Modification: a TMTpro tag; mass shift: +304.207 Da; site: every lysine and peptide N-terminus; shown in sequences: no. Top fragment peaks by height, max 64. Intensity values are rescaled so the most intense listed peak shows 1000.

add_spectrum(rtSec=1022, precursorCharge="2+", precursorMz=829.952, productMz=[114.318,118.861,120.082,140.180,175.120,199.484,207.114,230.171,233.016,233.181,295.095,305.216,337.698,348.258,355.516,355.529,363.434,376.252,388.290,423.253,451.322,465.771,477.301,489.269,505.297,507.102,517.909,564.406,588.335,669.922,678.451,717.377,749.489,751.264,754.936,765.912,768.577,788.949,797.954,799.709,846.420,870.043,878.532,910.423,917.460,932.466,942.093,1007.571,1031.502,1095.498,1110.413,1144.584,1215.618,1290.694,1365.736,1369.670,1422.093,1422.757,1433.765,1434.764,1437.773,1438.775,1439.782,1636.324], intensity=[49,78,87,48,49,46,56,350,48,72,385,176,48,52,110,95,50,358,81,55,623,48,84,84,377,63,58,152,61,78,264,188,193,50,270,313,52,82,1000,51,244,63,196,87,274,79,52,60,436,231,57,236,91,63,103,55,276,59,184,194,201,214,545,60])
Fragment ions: [(305.216, "intact tag"), (348.258, "a1+"), (376.252, "b1+"), (451.322, "y1+"), (477.301, "a2+"), (505.297, "b2+"), (564.406, "y2+"), (588.335, "b3-CH4SO+"), (678.451, "y3+"), (717.377, "b4-CH4SO+"), (749.489, "y4+"), (797.954, "precursor-CH4SO++"), (846.420, "b5-CH4SO+"), (878.532, "y5+"), (910.423, "b5+"), (917.460, "b6-CH4SO+"), (1007.571, "y6+"), (1031.502, "b7-CH4SO+"), (1095.498, "b7+"), (1144.584, "b8-CH4SO+")]
Candidate peptides:
  AEM[Oxidation]EEANIK	high
Monoisotopic mass: 1657.8842 Da
Matched intensity: 51%
Cleavages seen: 8 of 8
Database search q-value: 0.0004

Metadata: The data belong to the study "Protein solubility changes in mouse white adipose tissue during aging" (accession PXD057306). Species sampled: Mus musculus. Conditions of this sample: run type: fraction series; material: white adipose tissue; fraction: basic pH reverse phase fraction 12. Proteins were proteolysed with trypsin. MS instrument: Q Exactive HF | fragmentation: HCD.